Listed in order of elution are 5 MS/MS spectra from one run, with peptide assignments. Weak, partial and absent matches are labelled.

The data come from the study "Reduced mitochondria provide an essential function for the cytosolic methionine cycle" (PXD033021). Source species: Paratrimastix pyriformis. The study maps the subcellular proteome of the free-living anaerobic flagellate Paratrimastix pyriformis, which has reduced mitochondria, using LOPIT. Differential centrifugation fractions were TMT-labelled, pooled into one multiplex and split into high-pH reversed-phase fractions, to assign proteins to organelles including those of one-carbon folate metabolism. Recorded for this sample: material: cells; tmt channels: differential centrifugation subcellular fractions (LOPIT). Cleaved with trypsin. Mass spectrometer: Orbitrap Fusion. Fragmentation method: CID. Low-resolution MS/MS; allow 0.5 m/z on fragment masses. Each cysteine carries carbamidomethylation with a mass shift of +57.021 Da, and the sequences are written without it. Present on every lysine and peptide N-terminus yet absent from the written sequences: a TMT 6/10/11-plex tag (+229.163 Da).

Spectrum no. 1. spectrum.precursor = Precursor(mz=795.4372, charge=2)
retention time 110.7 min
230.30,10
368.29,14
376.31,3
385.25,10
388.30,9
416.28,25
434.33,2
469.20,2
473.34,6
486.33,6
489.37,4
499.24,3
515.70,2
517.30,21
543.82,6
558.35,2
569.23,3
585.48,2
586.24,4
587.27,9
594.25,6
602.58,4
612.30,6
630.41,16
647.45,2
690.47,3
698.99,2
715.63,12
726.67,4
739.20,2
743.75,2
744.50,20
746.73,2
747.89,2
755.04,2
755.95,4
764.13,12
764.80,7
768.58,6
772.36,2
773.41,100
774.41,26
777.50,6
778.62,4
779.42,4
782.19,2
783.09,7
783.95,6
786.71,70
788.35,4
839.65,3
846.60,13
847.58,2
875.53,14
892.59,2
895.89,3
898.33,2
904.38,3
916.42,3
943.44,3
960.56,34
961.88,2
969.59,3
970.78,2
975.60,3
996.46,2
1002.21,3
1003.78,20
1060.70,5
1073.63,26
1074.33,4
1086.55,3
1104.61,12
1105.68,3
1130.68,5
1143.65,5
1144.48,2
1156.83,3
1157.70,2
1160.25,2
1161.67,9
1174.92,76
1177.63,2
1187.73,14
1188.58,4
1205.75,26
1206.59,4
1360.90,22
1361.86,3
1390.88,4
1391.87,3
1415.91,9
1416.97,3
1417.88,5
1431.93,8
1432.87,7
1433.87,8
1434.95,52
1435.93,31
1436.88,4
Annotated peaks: 368.29 is y3-NH3+; 385.25 is y3+; 388.30 is a1+; 416.28 is b1+; 486.33 is y4+; 489.37 is a2+; 517.30 is b2+; 587.27 is y5+; 602.58 is a3+; 630.41 is b3+; 715.63 is y6+; 744.50 is b4+; 786.71 is precursor-H2O++; 846.60 is y7+; 875.53 is b5+; 943.44 is y8-NH3+; 960.56 is y8+; 975.60 is a6+; 1003.78 is b6+; 1073.63 is y9+; 1086.55 is b7-H2O+; 1104.61 is b7+; 1105.68 is b7+ M+1; 1174.92 is y10+; 1187.73 is b8-H2O+; 1205.75 is b8+; 1206.59 is b8+ M+1; 1415.91 is b10+; 1416.97 is b10+ M+1
Leading candidate: WTINMQTTPLR (secure)
Chemical formula: C68[13C]4H117N18[15N]O19S
Bonds covered: 9 of 10

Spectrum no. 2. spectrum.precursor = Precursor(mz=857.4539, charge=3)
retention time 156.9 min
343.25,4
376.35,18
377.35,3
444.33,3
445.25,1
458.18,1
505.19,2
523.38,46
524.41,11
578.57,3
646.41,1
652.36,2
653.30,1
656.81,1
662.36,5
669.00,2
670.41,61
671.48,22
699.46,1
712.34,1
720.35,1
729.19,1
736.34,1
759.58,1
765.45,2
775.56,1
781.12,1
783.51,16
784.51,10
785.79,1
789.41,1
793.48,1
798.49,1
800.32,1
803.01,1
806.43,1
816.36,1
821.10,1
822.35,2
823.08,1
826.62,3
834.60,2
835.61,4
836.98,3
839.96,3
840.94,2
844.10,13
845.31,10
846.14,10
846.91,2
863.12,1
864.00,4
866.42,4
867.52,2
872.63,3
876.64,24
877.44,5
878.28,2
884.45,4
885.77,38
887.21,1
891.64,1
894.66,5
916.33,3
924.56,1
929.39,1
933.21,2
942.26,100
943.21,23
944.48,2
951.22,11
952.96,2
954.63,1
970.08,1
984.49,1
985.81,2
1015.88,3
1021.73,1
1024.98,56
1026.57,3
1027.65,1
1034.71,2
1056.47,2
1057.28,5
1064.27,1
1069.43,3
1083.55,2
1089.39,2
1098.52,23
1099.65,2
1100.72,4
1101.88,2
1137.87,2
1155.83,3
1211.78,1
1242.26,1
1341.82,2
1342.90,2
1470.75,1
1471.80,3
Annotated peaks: 343.25 is b1+; 376.35 is y1+; 377.35 is y1+ M+1; 444.33 is b2+; 523.38 is y2+; 524.41 is y2+ M+1; 662.36 is b10-H2O++; 670.41 is y3+ or b4+; 783.51 is y4+; 784.51 is y4+ M+1; 844.10 is b13++ or y12-H2O++; 884.45 is y5+; 885.77 is b14-H2O++; 894.66 is b14++; 942.26 is b15-H2O++ or y14-H2O++; 951.22 is y14++ or b15++; 1024.98 is b16++; 1098.52 is b17++; 1100.72 is y7+; 1101.88 is y7+ M+1
Leading candidate: LTPEPVSN[Deamidated]SWEDTTLFFK (outside chance)

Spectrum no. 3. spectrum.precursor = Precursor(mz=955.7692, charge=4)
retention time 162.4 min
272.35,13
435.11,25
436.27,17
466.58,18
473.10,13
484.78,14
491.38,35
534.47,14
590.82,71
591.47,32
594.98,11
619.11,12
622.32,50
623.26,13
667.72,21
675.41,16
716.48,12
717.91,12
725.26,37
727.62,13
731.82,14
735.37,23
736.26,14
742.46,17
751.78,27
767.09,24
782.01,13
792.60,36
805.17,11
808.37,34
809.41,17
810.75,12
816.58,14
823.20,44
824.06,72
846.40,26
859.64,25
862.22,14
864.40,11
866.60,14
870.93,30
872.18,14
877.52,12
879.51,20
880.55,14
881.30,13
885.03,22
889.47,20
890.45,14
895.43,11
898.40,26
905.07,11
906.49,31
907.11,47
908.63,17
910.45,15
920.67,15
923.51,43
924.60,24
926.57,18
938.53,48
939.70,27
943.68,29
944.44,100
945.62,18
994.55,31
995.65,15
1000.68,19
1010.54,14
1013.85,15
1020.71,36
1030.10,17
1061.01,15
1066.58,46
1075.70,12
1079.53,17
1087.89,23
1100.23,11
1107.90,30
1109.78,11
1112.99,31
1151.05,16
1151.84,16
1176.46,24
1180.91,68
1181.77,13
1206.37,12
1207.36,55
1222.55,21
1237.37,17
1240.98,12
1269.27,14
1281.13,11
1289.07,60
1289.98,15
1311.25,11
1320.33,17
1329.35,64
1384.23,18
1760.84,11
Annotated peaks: 484.78 is b6++; 491.38 is y2+; 534.47 is b7++; 590.82 is b8++; 622.32 is y3+; 623.26 is y3+ M+1; 735.37 is y4+; 742.46 is b4+; 792.60 is y5+; 879.51 is y6+; 880.55 is y6+ M+1; 994.55 is y7+; 995.65 is y7+ M+1; 1087.89 is y18++; 1107.90 is y8+; 1180.91 is b8+; 1181.77 is b8+ M+1; 1320.33 is y23++
Leading candidate: FHEVPEVIPATPVPAQTPVTQMLIDSGLMDK selected as M+1 (secure)
Chemical formula: C167[13C]8H282N38[15N]2O50S2
Bonds covered: 12 of 30

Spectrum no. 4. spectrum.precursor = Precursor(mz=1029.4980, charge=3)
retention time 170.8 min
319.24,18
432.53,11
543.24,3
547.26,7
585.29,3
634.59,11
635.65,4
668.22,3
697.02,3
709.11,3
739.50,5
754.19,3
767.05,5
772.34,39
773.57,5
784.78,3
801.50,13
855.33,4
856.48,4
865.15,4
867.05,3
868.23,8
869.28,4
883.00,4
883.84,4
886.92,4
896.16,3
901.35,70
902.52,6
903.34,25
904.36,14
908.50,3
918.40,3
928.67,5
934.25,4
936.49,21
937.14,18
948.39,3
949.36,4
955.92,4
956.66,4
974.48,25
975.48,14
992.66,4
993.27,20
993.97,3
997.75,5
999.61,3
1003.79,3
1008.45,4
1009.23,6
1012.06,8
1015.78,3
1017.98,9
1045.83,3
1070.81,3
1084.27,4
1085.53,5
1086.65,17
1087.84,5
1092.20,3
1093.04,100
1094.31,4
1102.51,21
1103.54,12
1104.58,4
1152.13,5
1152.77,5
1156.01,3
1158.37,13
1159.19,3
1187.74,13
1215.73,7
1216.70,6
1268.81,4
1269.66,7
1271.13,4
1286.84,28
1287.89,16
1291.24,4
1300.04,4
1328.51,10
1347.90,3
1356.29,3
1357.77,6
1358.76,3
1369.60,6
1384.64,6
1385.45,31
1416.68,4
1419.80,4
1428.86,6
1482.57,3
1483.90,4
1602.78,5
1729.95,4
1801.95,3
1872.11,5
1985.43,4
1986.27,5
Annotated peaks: 319.24 is y3+; 432.53 is y4+; 547.26 is y5+; 739.50 is b5+; 772.34 is y8+; 801.50 is b13++; 901.35 is b15++ or y18++; 903.34 is y9+; 904.36 is y9+ M+1; 936.49 is b16++; 974.48 is y10+; 975.48 is y10+ M+1; 993.27 is b17++; 1015.78 is b7+; 1085.53 is y11-NH3+; 1086.65 is b8+; 1087.84 is b8+ M+1; 1093.04 is b19++; 1102.51 is y11+; 1103.54 is y11+ M+1; 1158.37 is b20++; 1187.74 is b9+; 1215.73 is y12+; 1216.70 is y12+ M+1; 1286.84 is b10+ or y13+; 1328.51 is b24++; 1357.77 is y14+; 1358.76 is y14+ M+1; 1729.95 is b14+; 1872.11 is b16+
Leading candidate: GFAYAEFATVEDAQAALQAMN[Ammonia-loss]GADISGR (favoured)

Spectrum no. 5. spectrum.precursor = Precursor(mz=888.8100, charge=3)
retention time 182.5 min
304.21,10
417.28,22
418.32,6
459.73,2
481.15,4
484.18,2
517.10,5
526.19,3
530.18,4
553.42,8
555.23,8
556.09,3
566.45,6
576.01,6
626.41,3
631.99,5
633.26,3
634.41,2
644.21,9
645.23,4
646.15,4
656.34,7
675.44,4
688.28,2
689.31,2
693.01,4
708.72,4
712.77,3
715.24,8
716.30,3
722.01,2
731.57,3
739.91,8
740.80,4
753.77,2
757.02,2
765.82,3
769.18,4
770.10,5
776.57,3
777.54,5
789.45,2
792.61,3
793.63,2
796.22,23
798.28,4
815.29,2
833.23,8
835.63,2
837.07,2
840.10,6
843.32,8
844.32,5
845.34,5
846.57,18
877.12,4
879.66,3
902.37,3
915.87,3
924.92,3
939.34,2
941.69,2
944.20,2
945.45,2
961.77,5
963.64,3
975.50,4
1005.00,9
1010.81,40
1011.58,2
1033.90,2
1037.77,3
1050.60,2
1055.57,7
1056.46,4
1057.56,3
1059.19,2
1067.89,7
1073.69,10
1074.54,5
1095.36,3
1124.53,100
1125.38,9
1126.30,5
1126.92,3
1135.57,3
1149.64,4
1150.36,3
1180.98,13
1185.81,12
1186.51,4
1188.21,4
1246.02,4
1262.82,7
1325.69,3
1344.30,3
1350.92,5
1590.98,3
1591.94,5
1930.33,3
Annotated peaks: 304.21 is y2+; 417.28 is y3+; 418.32 is y3+ M+1; 626.41 is y5-H2O+; 644.21 is y5+; 645.23 is y5+ M+1; 675.44 is b10++; 688.28 is b4+; 796.22 is b12++; 835.63 is b5+; 843.32 is y7+; 844.32 is y7+ M+1; 846.57 is b13++; 963.64 is b6+; 1010.81 is b16++; 1050.60 is b7+; 1055.57 is y9-H2O+; 1056.46 is y9-H2O+ M+1; 1073.69 is y9+; 1074.54 is y9+ M+1; 1124.53 is b18++; 1149.64 is b8+; 1180.98 is b19++; 1262.82 is b9+; 1590.98 is b12+
Leading candidate: TLDEFQSVLSQITEQANILER selected as M+1 (favoured); alternatively TLDEFQSVLSQ[Deamidated]ITEQANILER (outside chance)
The extra dalton could be deamidation or an isotope peak.